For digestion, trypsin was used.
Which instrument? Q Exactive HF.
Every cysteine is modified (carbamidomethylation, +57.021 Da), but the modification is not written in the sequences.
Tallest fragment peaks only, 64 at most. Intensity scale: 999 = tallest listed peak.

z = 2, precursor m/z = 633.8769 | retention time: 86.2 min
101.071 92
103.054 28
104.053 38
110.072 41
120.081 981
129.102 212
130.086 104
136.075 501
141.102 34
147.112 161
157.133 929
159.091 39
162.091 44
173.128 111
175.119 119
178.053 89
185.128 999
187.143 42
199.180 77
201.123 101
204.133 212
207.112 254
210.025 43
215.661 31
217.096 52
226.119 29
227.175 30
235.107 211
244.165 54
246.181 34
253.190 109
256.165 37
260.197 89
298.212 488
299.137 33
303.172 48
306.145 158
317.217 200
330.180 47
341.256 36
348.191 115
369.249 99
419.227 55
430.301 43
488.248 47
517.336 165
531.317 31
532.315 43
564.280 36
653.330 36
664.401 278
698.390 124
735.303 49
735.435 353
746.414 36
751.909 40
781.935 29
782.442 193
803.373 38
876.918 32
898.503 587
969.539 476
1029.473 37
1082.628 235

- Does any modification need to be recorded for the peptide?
  Nope.

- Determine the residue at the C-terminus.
  Residue: lysine (K).

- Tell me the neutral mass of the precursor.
  1265.739 Da = 2 × (m/z − 1.00728).

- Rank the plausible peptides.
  {"ALLAYAFSLLGK": "confident, 99%"}

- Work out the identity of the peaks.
  120.081,immonium F
129.102,y1-H2O
130.086,y1-NH3
136.075,immonium Y
147.112,y1
157.133,a2
173.128,internal SL-CO
185.128,b2
199.180,internal LL-CO
201.123,internal SL
204.133,y2
207.112,internal AY-CO
227.175,internal LL
235.107,internal AY
298.212,b3
306.145,internal AYA
317.217,y3
341.256,a4
348.191,internal LAY
369.249,b4
419.227,internal LAYA
430.301,y4
517.336,y5
532.315,b5
664.401,y6
735.435,y7
898.503,y8
969.539,y9
1082.628,y10